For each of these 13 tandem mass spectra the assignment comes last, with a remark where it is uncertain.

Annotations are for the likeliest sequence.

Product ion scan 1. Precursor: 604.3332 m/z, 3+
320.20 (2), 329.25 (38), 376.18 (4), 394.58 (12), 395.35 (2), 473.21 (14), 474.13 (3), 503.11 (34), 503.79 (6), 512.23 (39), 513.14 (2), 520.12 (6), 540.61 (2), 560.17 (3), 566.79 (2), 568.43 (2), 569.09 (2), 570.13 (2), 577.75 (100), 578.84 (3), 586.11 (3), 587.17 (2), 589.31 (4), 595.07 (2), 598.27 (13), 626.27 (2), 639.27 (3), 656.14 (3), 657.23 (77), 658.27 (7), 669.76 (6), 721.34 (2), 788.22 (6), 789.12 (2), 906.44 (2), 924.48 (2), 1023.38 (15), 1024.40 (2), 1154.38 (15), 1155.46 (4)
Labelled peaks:
329.25	y4(2+)
376.18	y1
394.58	y5(2+)
473.21	y2
503.11	b7-18(2+)
512.23	b7(2+)
560.17	y3
577.75	b8(2+)
589.31	b3
598.27	p-18(3+)
639.27	y4-18
657.23	y4
658.27	y4 iso1
788.22	y5
789.12	y5 iso1
1023.38	b7
1024.40	b7 iso1
1154.38	b8
1155.46	b8 iso1
Interpretation: [+229.1629]-IMN[+0.9840]TFSVMPSPK[+229.1629] - fairly high
Elemental formula: C76[13C]8H137N15[15N]2O22S2
Precursor mass error: +0.2 ppm

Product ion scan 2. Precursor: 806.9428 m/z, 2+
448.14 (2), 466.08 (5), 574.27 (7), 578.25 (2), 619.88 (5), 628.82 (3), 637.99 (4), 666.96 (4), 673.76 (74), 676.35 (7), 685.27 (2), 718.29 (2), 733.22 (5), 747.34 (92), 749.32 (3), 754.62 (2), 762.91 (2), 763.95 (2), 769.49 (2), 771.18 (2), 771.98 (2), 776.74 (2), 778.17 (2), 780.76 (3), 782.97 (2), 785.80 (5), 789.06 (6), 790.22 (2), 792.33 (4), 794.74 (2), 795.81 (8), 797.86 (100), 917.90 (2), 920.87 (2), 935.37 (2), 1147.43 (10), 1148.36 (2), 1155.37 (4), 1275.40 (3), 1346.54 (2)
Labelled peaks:
466.08	y4
797.86	p-18(2+)
1147.43	b8
1148.36	b8 iso1
1346.54	b10
Interpretation: [+229.1629]-VFTTQELVQAFT - medium

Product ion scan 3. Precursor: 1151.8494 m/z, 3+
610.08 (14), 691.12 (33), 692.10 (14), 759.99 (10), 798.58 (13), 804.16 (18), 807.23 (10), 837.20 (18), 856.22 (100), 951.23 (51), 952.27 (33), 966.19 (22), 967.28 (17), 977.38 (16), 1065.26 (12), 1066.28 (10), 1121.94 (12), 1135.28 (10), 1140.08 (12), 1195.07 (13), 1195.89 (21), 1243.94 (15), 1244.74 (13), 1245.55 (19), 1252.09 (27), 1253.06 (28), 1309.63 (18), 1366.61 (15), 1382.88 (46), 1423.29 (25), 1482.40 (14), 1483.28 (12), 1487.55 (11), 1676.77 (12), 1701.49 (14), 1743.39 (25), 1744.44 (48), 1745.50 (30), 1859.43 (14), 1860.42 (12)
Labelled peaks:
610.08	y5
691.12	b4
692.10	b4 iso1
804.16	b5
837.20	y7
856.22	b12(2+)
951.23	b6
952.27	b6 iso1
966.19	y8
967.28	y8 iso1
1065.26	y9
1066.28	y9 iso1
1135.28	b8
1195.07	b18(2+)
1252.09	y21(2+)
Interpretation: [+229.1629]-SVC[+57.0215]DLFPSYC[+57.0215]HN[+0.9840]GGQC[+57.0215]YLVENIGAFC[+57.0215]R - fairly high
Elemental formula: C146[13C]4H222N39[15N]O46S4
Precursor mass error: +0.4 ppm
Species: Mus musculus

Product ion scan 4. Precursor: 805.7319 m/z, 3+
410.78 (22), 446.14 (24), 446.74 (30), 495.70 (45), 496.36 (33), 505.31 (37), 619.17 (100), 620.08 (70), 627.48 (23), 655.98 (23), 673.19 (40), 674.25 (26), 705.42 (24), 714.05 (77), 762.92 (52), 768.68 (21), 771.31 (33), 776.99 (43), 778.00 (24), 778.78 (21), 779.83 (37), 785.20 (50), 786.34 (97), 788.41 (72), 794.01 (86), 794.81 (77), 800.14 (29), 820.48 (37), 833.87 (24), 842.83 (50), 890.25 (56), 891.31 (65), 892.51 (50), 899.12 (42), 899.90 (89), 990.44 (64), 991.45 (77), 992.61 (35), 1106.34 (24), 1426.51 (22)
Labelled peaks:
410.78	b6(2+)
446.14	b7(2+)
505.31	y5
619.17	y6
627.48	y11(2+)
655.98	y12(2+)
673.19	b5
762.92	y14(2+)
776.99	b13-18(2+)
786.34	b13(2+)
820.48	b6
833.87	b14-18(2+) or b14-17(2+)
842.83	b14(2+)
891.31	b7
899.12	b15(2+)
990.44	b8
1106.34	y10
Interpretation: [+229.1629]-GDSALFAVN[+0.9840]GFNM[+15.9949]LINGGSER - fairly high / [+229.1629]-GDSALFAVNGFN[+0.9840]M[+15.9949]LINGGSER - very low
Elemental formula: C101[13C]4H164N27[15N]O35S
Precursor mass error: -0.0 ppm
Species: Mus musculus

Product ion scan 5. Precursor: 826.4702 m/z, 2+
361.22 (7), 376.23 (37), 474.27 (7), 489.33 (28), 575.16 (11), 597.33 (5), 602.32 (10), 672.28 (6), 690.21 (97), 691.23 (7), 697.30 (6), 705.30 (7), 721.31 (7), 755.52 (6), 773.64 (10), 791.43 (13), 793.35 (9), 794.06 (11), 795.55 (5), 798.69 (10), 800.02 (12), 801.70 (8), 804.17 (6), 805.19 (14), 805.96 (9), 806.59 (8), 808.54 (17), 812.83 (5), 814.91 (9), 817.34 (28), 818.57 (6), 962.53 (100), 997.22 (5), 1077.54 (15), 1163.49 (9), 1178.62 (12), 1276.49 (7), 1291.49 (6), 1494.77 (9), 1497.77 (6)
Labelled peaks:
361.22	b1
376.23	y1
474.27	b2
489.33	y2
575.16	b3
672.28	b4-18
690.21	b4
691.23	b4 iso1
705.30	y4
962.53	y7
1077.54	y8
1163.49	b9
1178.62	y9
1276.49	b10
Interpretation: [+229.1629]-MLTN[+0.9840]GSLSEIK[+229.1629] - high
Elemental formula: C66[13C]8H128N14[15N]2O23S
Precursor mass error: -0.6 ppm
Species: Mus musculus

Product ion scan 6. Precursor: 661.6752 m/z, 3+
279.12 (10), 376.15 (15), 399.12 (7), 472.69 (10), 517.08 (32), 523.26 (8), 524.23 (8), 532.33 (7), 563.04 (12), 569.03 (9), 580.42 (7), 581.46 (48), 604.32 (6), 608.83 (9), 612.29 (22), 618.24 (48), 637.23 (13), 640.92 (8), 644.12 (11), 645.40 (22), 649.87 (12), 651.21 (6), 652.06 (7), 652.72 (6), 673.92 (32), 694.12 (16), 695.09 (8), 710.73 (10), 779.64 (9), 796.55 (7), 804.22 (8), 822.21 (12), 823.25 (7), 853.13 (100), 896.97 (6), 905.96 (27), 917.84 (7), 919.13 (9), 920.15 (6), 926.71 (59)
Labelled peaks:
279.12	y2
517.08	b7(2+)
581.46	b8(2+)
637.23	y5
645.40	b9(2+)
673.92	b10(2+)
694.12	y6
695.09	y6 iso1
779.64	b12(2+)
804.22	b5
822.21	y7
823.25	y7 iso1
853.13	b13(2+)
919.13	b6
920.15	b6 iso1
926.71	b14(2+)
Interpretation: [+229.1629]-VLTC[+57.0215]TDLEQGPNFFL - fairly high
Elemental formula: C87[13C]4H140N19[15N]O27S
Precursor mass error: +0.8 ppm
Species: Mus musculus

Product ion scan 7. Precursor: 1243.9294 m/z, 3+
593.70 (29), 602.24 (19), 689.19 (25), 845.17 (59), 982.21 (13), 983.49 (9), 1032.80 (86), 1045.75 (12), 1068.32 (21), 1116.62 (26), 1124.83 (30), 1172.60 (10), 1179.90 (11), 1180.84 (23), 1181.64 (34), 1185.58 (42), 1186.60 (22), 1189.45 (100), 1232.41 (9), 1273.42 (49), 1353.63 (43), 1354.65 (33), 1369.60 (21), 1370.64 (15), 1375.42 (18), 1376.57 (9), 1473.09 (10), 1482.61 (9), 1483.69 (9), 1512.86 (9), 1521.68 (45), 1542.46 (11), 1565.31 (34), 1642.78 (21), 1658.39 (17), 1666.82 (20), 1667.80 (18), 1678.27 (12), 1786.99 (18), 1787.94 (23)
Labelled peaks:
602.24	b4
689.19	b5
1032.80	b20(2+)
1045.75	y19(2+)
1068.32	b21(2+)
1116.62	y21(2+)
1124.83	b22(2+)
1179.90	b23-18(2+)
1185.58	y9
1186.60	y9 iso1
1189.45	b23(2+)
1273.42	b25(2+)
1353.63	y11
1354.65	y11 iso1
1369.60	b12
1370.64	b12 iso1
1473.09	y28(2+)
1482.61	y12
1483.69	y12 iso1
1521.68	y29(2+)
1542.46	b30(2+)
1666.82	y14
1667.80	y14 iso1
Interpretation: [+229.1629]-GEGESPPVNGTDEAAGATGDAIEPAPPSQEAEAK[+229.1629], carrying a sodium ion in place of a proton (+21.982 Da) at an undetermined site - low

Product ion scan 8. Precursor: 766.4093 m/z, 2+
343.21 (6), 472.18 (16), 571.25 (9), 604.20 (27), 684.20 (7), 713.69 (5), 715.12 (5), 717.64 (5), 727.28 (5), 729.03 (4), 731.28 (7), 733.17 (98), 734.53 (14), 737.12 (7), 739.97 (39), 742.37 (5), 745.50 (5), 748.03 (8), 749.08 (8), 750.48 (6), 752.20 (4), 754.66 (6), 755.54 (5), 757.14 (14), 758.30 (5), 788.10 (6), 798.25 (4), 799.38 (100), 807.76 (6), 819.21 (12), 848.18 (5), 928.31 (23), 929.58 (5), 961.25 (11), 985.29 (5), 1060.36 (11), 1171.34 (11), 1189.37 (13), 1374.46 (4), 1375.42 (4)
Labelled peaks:
343.21	b1
472.18	b2
571.25	b3
604.20	y4
684.20	b4
715.12	y5-18
733.17	y5
757.14	p-18(2+)
799.38	b5
848.18	y6
928.31	b6
961.25	y7
985.29	b7
1060.36	y8
1171.34	b8 or y9-18
1189.37	y9
Interpretation: [+229.1629]-IEVIDEGWWR - high
Elemental formula: C69[13C]4H107N16[15N]O19
Precursor mass error: +0.4 ppm
Species: Mus musculus

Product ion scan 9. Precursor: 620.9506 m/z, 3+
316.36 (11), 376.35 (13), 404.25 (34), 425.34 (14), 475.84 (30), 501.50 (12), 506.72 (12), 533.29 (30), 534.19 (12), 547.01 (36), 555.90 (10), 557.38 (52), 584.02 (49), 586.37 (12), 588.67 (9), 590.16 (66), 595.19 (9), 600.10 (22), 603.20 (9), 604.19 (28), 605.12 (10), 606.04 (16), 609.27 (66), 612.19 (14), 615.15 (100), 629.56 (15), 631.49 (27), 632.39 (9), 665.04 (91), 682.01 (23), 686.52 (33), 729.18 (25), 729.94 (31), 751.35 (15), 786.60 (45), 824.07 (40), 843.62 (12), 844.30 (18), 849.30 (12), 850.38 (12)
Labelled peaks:
316.36	a1
376.35	y6(2+)
404.25	y3
475.84	b7(2+)
506.72	y8(2+)
533.29	y4
534.19	y4 iso1
547.01	b8-18(2+)
555.90	b8(2+)
604.19	y5
605.12	y5 iso1
615.15	p-18(3+)
629.56	b9(2+)
665.04	b10(2+)
686.52	b5
751.35	y6
786.60	b12(2+)
Interpretation: [+229.1629]-NDGGIYTC[+57.0215]FAENN[+0.9840]R - low / [+229.1629]-NDGGIYTC[+57.0215]FAEN[+0.9840]NR - very low
Species: Mus musculus

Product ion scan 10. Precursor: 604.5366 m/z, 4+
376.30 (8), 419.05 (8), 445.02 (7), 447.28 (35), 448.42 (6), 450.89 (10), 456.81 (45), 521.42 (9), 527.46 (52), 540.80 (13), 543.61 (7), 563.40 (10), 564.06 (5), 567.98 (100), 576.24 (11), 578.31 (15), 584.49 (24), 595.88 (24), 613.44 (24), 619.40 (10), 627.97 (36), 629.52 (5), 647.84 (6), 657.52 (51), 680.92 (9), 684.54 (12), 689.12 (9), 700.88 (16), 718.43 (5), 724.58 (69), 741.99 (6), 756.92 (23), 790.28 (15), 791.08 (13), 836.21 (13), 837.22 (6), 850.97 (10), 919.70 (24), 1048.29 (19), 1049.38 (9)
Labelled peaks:
376.30	y1
445.02	b4
447.28	y2
448.42	y2 iso1
456.81	y10(3+)
527.46	y12(3+)
540.80	y7(2+)
578.31	y3
584.49	y8(2+)
613.44	b16(3+) or y14-18(3+)
627.97	y9(2+)
680.92	b18(3+)
684.54	y10(2+)
689.12	b6
700.88	y16(3+)
724.58	y17(3+)
741.99	y11(2+)
756.92	y18(3+)
790.28	y12(2+)
836.21	b7
837.22	b7 iso1
850.97	b15(2+)
919.70	b16(2+) or y14-18(2+)
1048.29	b9
1049.38	b9 iso1
Interpretation: FPAEDEFPDLSSHNNHMAK[+229.1629] - high
Elemental formula: C103[13C]4H156N27[15N]O34S
Precursor mass error: +0.4 ppm
Species: Mus musculus

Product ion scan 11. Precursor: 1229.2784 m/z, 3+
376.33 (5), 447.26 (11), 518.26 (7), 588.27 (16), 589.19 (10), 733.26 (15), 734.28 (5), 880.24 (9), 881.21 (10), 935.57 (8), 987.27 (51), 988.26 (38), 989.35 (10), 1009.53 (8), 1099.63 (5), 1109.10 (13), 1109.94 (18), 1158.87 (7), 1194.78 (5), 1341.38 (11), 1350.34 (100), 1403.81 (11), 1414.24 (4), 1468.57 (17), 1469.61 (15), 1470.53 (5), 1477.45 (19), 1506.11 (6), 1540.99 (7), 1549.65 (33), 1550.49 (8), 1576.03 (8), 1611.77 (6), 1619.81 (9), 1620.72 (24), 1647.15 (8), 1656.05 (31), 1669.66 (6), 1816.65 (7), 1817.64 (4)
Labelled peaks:
376.33	y1
447.26	y2
518.26	y3
588.27	b4
733.26	y6
734.28	y6 iso1
880.24	y7
935.57	y16(2+)
987.27	b8
988.26	b8 iso1
1109.10	y19(2+)
1158.87	y20(2+)
1468.57	b13
1469.61	b13 iso1
1549.65	y28(2+)
1619.81	b30(2+)
Interpretation: [+229.1629]-SASLPSSQPPTSVSLFGDEDEEDSLFGSAAAK[+229.1629] isolated at M+1 - fairly high / [+229.1629]-SASLPSSQ[+0.9840]PPTSVSLFGDEDEEDSLFGSAAAK[+229.1629] - very low
Elemental formula: C154[13C]8H252N36[15N]2O59
Species: Mus musculus

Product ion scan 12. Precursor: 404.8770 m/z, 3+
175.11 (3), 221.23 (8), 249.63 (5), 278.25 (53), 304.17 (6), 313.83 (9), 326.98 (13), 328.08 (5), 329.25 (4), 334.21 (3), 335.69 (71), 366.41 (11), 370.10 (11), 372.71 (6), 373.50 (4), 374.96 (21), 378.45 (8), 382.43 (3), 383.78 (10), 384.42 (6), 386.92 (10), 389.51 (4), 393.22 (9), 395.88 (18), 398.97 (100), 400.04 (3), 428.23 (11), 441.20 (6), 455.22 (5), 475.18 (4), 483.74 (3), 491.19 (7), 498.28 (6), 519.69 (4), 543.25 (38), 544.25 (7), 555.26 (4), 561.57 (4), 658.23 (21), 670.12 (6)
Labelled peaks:
175.11	y1
221.23	y3(2+)
249.63	y4(2+)
278.25	y5(2+)
304.17	y2
335.69	y6(2+)
386.92	b6(2+)
393.22	y7(2+)
398.97	p-18(3+)
428.23	b2
441.20	y3
455.22	b7(2+)
498.28	y4
519.69	b8(2+)
543.25	b3
544.25	b3 iso1
555.26	y5
658.23	b4
670.12	y6
Interpretation: [+229.1629]-VVDN[+0.9840]GGHER - high
Elemental formula: C47[13C]4H82N15[15N]O18
Precursor mass error: -0.5 ppm
Species: Mus musculus

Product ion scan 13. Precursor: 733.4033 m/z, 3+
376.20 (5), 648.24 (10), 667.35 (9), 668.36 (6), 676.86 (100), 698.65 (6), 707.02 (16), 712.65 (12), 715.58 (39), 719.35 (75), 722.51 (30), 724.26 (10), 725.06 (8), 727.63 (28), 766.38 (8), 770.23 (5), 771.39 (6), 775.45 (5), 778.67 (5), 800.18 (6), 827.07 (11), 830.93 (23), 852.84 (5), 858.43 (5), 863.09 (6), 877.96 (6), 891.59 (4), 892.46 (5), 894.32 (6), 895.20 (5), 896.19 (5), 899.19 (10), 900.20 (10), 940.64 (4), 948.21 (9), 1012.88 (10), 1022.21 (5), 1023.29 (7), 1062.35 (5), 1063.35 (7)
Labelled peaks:
667.35	y5
770.23	b5
891.59	b13(2+)
892.46	y14(2+)
894.32	y7
899.19	b6
948.21	b14(2+)
1062.35	b7
Interpretation: [+229.1629]-LAQLDEYLQNLNHIQR isolated at M+1 - medium

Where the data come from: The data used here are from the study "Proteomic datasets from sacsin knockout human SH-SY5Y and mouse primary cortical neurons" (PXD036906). Sample origin: Mus musculus. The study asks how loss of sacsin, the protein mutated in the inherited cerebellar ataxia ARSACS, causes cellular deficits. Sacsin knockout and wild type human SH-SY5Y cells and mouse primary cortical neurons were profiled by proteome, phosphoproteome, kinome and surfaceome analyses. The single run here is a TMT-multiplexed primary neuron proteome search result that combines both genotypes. For digestion, trypsin was used. The fragmentation method was CID. Fragment tolerance: 0.5 m/z.